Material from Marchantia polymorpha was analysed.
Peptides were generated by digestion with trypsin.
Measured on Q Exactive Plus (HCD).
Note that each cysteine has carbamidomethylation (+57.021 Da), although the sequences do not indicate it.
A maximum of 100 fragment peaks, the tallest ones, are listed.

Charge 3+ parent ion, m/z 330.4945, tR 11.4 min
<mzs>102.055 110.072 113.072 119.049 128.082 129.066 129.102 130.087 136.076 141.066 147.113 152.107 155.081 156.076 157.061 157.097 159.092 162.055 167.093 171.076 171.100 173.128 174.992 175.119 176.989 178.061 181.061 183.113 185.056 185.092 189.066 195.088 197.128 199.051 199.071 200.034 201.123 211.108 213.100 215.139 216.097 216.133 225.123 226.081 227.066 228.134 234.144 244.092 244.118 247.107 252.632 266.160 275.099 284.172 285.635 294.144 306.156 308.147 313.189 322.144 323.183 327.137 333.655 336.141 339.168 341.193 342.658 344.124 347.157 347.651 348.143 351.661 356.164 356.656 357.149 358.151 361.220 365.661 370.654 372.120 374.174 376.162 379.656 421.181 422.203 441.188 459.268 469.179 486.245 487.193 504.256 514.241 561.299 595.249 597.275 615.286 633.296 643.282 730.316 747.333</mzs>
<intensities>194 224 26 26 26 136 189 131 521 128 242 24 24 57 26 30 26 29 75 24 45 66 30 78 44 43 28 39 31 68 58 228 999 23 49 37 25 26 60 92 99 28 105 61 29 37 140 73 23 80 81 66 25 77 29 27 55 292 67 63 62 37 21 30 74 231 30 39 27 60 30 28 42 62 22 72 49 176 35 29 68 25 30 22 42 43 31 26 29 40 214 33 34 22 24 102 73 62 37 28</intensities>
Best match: ELNEYGHK (0.99)
Chemical formula: C43H64N12O15; Calculated mass: 988.4614 Da; Error: +0.3 ppm; Share of listed intensity explained: 45%; Cleavages seen: 6 of 7; Measured neutral mass: 988.462 Da; Residues the ladder does not order: E1-L2
Interpreted peaks:
| m/z | ion |
|---|---|
| 102.055 | a1 |
| 110.072 | Imm-H |
| 129.102 | y1-H2O |
| 130.087 | y1-NH3 |
| 136.076 | Imm-Y |
| 147.113 | y1 |
| 171.100 | y3^2+ |
| 215.139 | a2 |
| 225.123 | b2-H2O |
| 244.118 | y4-NH3^2+ |
| 252.632 | y4^2+ |
| 266.160 | y2-H2O |
| 284.172 | y2 |
| 308.147 | y5-H2O^2+ |
| 323.183 | y3-H2O |
| 339.168 | b3-H2O |
| 341.193 | y3 |
| 358.151 | internal-YGH |
| 365.661 | y6-NH3^2+ |
| 374.174 | y6^2+ |
| 422.203 | y7-NH3^2+ |
| 486.245 | y4-H2O |
| 487.193 | internal-EYGH |
| 504.256 | y4 |
| 615.286 | y5-H2O |
| 633.296 | y5 |
| 730.316 | y6-NH3 |